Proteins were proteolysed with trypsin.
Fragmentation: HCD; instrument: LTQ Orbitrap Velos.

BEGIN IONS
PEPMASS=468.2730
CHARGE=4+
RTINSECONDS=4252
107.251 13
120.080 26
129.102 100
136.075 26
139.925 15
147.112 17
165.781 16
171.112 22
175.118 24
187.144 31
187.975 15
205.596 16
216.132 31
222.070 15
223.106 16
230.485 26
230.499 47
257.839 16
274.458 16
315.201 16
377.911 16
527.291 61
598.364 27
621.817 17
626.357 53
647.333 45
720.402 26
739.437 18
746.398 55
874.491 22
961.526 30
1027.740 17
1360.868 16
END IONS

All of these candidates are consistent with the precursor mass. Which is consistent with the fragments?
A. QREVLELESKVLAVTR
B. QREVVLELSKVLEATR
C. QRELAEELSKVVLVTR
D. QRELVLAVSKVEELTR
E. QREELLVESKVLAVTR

QRELVLAVSKVEELTR, labeled D.

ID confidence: near certain
Explained peaks: y1 at 175.118 | internal VSK at 315.201 | b4 at 527.291 | a5 at 598.364 | b5 at 626.357 | y5 at 647.333 | b6 at 739.437 | y6 at 746.398 | y7 at 874.491 | y8 at 961.526